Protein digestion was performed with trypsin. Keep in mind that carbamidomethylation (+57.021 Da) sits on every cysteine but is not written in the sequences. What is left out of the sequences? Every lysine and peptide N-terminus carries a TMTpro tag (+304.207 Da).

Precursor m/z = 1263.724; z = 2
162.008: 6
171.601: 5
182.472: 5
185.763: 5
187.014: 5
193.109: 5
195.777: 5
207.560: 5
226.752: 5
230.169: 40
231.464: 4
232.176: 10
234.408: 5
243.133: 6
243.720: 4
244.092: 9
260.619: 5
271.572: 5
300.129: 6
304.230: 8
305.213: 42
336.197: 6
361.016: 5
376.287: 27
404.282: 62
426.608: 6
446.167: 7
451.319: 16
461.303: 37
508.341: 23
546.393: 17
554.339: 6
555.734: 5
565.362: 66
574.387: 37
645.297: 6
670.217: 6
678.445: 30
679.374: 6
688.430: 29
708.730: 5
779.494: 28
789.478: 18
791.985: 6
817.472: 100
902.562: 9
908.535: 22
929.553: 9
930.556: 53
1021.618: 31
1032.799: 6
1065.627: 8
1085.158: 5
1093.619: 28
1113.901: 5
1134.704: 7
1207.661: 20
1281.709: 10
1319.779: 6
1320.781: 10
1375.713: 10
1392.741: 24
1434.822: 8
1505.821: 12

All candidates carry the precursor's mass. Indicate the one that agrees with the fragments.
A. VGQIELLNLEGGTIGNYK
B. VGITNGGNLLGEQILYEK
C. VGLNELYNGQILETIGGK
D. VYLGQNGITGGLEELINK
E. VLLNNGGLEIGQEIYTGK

Chosen: C (VGLNELYNGQILETIGGK). b and y ions matched: 3 for A, 5 for B, 19 for C, 4 for D and 3 for E.

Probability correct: 99%
Annotated peaks:
b5 817.472
y3 565.362
b1 404.282
b6 930.556
whole tag 305.213
b3 574.387
b2 461.303
y7 1021.618
y4 678.445
b4 688.430
y5 779.494
b7 1093.619
a1 376.287
b10 1392.741
y2 508.341
y6 908.535
b8 1207.661
a5 789.478
a3 546.393
y1 451.319
b11 1505.821
b10-NH3 1375.713
internal NE 244.092
a6 902.562
a7 1065.627
y8 1134.704
internal NGQ 300.129
y10 1319.779
internal EL 243.133